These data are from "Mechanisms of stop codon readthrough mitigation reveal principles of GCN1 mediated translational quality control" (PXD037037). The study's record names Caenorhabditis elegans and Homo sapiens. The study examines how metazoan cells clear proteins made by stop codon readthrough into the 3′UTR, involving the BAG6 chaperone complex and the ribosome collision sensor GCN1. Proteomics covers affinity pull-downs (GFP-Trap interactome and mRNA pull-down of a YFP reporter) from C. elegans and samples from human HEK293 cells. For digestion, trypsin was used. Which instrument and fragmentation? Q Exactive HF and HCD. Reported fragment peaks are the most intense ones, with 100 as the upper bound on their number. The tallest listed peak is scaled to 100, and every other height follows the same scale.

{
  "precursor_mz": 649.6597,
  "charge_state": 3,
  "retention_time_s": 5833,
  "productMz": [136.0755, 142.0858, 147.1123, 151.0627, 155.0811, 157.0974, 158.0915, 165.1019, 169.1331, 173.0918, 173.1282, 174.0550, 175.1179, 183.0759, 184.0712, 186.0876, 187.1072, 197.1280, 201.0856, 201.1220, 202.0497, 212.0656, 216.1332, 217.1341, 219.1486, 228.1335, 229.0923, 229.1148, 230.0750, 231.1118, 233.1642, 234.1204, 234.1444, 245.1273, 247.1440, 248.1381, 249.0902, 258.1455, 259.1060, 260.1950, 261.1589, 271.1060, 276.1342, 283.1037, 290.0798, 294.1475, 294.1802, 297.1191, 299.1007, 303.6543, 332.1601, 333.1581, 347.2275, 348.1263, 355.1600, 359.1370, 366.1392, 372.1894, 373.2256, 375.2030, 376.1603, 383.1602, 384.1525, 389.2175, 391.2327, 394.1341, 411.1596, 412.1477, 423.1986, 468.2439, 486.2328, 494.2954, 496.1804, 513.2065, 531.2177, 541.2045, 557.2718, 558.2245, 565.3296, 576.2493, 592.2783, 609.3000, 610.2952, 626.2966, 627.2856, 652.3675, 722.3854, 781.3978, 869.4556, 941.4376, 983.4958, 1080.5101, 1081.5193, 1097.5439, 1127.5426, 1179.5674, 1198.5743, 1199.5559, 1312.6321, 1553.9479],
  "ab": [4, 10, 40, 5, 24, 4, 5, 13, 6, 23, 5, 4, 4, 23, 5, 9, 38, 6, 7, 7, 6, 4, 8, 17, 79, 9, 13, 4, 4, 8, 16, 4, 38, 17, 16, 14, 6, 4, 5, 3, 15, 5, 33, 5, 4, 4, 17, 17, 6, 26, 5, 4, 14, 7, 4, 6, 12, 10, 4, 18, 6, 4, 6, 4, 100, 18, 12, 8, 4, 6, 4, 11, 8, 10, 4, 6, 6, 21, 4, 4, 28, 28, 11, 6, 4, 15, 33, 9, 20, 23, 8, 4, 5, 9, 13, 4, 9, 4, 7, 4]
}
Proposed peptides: {"VFQFLNAK(+58.01)C(+57.02)ESAFLSK": "75%", "something unlisted": "25%"}
Interpreted peaks:
ion	m/z
a2	219.1486
y1	147.1123
y2	234.1444
y8	941.4376
b3	375.2030
b2	247.1440
y6	652.3675
y3	347.2275
y9	1127.5426
y4	494.2954
internal NAK(+58.01)	372.1894
y10	1198.5743
y7	781.3978
y2-H2O	216.1332
y11	1312.6321
internal QFL	389.2175
y5	565.3296
internal FQF	423.1986